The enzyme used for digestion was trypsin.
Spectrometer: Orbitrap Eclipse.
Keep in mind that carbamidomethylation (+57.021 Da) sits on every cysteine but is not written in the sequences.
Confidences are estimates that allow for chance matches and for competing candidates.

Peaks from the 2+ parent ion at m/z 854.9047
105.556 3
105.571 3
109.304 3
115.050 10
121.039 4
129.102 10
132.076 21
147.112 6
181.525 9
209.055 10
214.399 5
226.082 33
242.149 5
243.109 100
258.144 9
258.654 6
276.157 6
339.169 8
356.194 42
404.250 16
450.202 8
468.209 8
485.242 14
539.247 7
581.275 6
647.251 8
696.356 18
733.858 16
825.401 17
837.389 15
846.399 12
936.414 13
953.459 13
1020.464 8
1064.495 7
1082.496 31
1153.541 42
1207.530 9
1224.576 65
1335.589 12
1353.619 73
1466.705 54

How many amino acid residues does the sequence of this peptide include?
Number of residues: 14.

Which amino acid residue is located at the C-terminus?
Lysine, i.e. K.

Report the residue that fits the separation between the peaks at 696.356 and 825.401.
A gap of 129.045 fits glutamate (E), residue mass 129.043.

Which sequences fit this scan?
1) NQIEAAEQEYEKEK: 0.99

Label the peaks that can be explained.
147.112: y1
276.157: y2
404.250: y3
696.356: y5
825.401: y6
953.459: y7
1082.496: y8
1153.541: y9
1224.576: y10
1353.619: y11
1466.705: y12
733.858: y12^2+
243.109: b2
356.194: b3
485.242: b4
129.102: y1-H2O
258.144: y2-H2O
1064.495: y8-H2O
226.082: b2-NH3
339.169: b3-NH3
468.209: b4-NH3
539.247: b5-NH3
846.399: precursor-NH3^2+
242.149: int(QI)

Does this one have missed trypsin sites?
1 left uncut: after K12.

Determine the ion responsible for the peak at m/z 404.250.
Peak at m/z 404.250, assigned y3: the last 3 residues (KEK), charge 1+.